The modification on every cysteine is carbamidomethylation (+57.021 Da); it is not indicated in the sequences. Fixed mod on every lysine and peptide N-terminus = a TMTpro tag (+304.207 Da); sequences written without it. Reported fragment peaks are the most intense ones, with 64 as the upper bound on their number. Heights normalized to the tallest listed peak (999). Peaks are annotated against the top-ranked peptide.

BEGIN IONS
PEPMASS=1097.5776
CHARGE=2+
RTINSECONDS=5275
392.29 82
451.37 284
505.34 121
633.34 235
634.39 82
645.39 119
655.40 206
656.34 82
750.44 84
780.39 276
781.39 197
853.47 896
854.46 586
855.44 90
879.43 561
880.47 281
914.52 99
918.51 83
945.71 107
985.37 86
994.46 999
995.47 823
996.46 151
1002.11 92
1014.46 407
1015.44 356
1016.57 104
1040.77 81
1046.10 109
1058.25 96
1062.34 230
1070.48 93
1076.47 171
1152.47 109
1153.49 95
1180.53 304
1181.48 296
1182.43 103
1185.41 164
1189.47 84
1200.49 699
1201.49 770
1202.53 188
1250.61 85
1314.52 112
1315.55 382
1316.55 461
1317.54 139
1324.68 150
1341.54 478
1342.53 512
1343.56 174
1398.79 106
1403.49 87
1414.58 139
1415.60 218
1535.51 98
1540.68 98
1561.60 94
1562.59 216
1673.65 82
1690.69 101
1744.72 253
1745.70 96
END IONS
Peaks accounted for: no ion series assigned
Peptide matches: unassigned

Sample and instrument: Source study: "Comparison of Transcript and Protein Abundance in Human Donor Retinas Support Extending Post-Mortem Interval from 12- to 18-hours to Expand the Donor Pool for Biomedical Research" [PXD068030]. Species: Homo sapiens. Recorded for this sample: material: retina (macular punch inferior to fovea); mixed in multiplex: post-mortem interval 12 h and 18 h, 7 donors; fraction: high pH fraction 31% acetonitrile. Cleavage enzyme: trypsin. The measurements used Orbitrap Eclipse as the mass spectrometer and CID for fragmentation. MS2 resolution: low (0.5 m/z tolerance).